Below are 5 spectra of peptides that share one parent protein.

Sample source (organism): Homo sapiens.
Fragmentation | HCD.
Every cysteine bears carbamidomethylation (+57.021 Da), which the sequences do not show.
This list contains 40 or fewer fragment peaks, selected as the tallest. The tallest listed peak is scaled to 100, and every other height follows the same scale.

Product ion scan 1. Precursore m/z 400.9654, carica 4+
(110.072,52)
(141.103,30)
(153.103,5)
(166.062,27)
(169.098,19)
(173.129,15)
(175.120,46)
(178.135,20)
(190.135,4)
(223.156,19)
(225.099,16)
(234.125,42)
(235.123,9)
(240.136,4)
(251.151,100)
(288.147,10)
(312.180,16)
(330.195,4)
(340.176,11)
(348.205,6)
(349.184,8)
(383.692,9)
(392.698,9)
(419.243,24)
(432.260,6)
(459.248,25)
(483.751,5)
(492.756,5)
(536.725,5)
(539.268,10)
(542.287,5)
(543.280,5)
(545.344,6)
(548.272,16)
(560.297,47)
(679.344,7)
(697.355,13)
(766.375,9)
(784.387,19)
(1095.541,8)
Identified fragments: 175.120 is y1+; 312.180 is y2+; 459.248 is y3+; 560.297 is y4+; 697.355 is y5+; 349.184 is y5++; 784.387 is y6+; 392.698 is y6++; 492.756 is y8++; 543.280 is y9++; 251.151 is b2+; 348.205 is b3+; 419.243 is b4+; 542.287 is y4-H2O+; 679.344 is y5-H2O+; 340.176 is y5-H2O++; 766.375 is y6-H2O+; 383.692 is y6-H2O++; 483.751 is y8-H2O++; 330.195 is b3-H2O+; 223.156 is a2+; 141.103 is int PA-CO; 169.098 is int PA; 225.099 is int SH; 110.072 is H immonium
Peptide candidates:
1. LHPAPTSLSHTFHR 0.99

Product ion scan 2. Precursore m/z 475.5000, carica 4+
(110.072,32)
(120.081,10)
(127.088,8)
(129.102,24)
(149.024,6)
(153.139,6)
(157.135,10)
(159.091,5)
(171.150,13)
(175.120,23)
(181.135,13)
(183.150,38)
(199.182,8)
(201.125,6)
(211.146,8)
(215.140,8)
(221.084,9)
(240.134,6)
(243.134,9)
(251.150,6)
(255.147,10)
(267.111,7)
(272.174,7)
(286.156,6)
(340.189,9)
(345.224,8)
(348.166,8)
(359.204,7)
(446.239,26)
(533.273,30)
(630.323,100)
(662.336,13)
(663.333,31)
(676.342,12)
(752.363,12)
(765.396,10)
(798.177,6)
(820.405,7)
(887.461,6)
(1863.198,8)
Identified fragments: 175.120 is y1+; 272.174 is y2+; 359.204 is y3+; 446.239 is y4+; 533.273 is y5+; 630.323 is y6+; 887.461 is y8+; 662.336 is y12++; 211.146 is b2+; 340.189 is b3+; 255.147 is y2-NH3+; 183.150 is a2+; 215.140 is int LE-CO; 243.134 is int LE; 251.150 is int LH; 267.111 is int HE; 110.072 is H immonium
Peptide candidates:
1. PLEVHGLHEKEPSSSPR 0.99

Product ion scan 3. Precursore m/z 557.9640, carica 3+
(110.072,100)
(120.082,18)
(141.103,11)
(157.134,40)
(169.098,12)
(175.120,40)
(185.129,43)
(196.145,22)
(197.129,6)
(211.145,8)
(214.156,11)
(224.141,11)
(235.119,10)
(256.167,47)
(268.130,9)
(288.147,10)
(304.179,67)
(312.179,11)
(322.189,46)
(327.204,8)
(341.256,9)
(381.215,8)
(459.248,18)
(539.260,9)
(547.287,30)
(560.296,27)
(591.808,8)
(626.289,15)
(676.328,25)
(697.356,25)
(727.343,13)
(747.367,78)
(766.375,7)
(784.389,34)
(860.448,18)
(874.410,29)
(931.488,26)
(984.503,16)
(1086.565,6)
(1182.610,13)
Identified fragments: 175.120 is y1+; 312.179 is y2+; 459.248 is y3+; 560.296 is y4+; 697.356 is y5+; 784.389 is y6+; 984.503 is y8+; 1182.610 is y10+; 591.808 is y10++; 185.129 is b2+; 322.189 is b3+; 766.375 is y6-H2O+; 304.179 is b3-H2O+; 157.134 is a2+; 141.103 is int PA-CO; 169.098 is int PA; 235.119 is int HP; 110.072 is H immonium; 120.082 is F immonium
Peptide candidates:
1. ALHPAPTSLSHTFHR 0.99

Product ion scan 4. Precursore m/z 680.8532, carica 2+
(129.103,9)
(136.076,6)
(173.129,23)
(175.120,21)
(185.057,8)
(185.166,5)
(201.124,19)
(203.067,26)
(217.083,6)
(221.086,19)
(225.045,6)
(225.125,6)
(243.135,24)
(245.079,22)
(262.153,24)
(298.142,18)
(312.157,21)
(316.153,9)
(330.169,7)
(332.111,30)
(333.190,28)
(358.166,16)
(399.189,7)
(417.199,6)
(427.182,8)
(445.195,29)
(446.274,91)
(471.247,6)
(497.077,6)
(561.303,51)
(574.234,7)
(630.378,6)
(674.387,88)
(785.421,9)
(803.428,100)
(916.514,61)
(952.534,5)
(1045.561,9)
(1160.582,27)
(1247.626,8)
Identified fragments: 175.120 is y1+; 262.153 is y2+; 333.190 is y3+; 446.274 is y4+; 561.303 is y5+; 674.387 is y6+; 803.428 is y7+; 916.514 is y8+; 1045.561 is y9+; 1160.582 is y10+; 1247.626 is y11+; 201.124 is b2+; 316.153 is b3+; 445.195 is b4+; 785.421 is y7-H2O+; 298.142 is b3-H2O+; 427.182 is b4-H2O+; 173.129 is a2+; 417.199 is a4+; 185.057 is int SD-H2O; 203.067 is int SD; 217.083 is int DE-CO; 225.125 is int EL-H2O; 243.135 is int EL; 245.079 is int DE; 332.111 is int SDE; 358.166 is int DEL; 471.247 is int LELD
Peptide candidates:
1. ISDELELDLASR 0.99

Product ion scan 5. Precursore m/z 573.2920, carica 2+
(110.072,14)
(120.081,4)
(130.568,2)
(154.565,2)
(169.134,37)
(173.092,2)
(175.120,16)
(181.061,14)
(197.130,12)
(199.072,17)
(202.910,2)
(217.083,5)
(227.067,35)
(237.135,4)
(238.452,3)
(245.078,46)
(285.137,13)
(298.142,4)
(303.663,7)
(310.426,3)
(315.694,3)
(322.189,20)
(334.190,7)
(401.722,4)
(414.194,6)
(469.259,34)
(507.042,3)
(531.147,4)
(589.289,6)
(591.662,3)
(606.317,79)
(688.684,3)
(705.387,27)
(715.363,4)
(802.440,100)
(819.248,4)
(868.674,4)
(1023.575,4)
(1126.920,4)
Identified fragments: 175.120 is y1+; 322.189 is y2+; 469.259 is y3+; 606.317 is y4+; 303.663 is y4++; 705.387 is y5+; 802.440 is y6+; 401.722 is y6++; 245.078 is b2+; 589.289 is y4-NH3+; 227.067 is b2-H2O+; 217.083 is a2+; 169.134 is int VP-CO; 197.130 is int VP; 237.135 is int VH; 285.137 is int HF; 334.190 is int PVH; 110.072 is H immonium; 120.081 is F immonium
Peptide candidates:
1. EDVPVHFFR 0.99

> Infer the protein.
FERM domain-containing protein 1 (FRMD1, Q8N878).

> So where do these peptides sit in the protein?
EDVPVHFFR (257-265), ISDELELDLASR (358-369), PLEVHGLHEKEPSSSPR (418-434), ALHPAPTSLSHTFHR (495-509), LHPAPTSLSHTFHR (496-509).

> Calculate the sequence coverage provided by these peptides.
Of the 549 residues in the protein, the peptides cover 53, or 10%.